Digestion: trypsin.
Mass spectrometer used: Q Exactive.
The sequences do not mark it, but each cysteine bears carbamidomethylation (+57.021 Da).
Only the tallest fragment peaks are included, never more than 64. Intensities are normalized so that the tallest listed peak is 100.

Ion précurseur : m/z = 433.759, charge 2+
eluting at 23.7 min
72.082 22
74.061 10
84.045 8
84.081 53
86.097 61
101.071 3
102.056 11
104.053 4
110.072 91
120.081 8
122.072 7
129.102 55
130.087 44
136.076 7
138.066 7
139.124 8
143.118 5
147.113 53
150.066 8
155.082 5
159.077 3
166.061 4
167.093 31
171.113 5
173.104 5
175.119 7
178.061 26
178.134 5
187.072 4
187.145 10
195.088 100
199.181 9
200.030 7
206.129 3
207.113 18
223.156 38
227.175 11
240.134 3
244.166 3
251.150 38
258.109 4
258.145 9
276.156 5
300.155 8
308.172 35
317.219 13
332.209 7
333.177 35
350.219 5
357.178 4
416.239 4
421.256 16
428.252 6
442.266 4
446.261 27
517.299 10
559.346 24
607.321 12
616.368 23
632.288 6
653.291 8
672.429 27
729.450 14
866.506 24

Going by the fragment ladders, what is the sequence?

Precursor neutral mass is 865.503 Da (m/z 433.759, charge state 2+).

y ladder (C-terminus first), start = water + proton (19.018):
y1 147.113: +128.095 = K
y3 317.219: +170.106 = possibly A + V, or G + L/I (order not shown)
y4 446.261: +129.042 = E
y5 517.299: +71.038 = A
y6 616.368: +99.069 = V
y7 729.450: +113.082 = L/I
Step from the final y ion to the whole peptide (MH+): 137.06 = H

Starting from a proton (1.007), the b series reads from the N-terminus:
b2 251.150: +250.143 = possibly H + L/I (order not shown)
b3 350.219: +99.069 = V
b4 421.256: +71.037 = A
b? 607.321: +186.065 = possibly W, or A + D, or E + G (order not shown)
Gap between the last b ion and the whole peptide (MH+, less water): 241.18 = possibly K + L/I (order not shown)

Between the cleavages of b 607.321 and y 317.219, by the precursor mass: 57.02 = G
Between the cleavages of b 607.321 and y 147.113, by the precursor mass: 113.08 = L/I

The matching peptide is HLVAEGLK; 865.502 Da is its calculated mass. Caveat: nothing in these steps tells L from I.

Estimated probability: 0.99
Fragment matches: 72.082 imm V, 84.045 imm E-H2O, 84.081 imm K-NH3, 86.097 imm L/I, 102.056 imm E, 110.072 imm H, 129.102 y1-H2O, 130.087 y1-NH3, 143.118 int. VA-CO, 147.113 y1, 159.077 int. EG-CO, 171.113 int. VA, 187.072 int. EG, 223.156 a2, 251.150 b2, 258.109 int. AEG, 300.155 int. VAE, 317.219 y3, 332.209 b3-H2O, 350.219 b3, 357.178 int. VAEG, 421.256 b4, 428.252 y4-H2O, 446.261 y4, 517.299 y5, 607.321 b6, 616.368 y6, 729.450 y7, 866.506 prec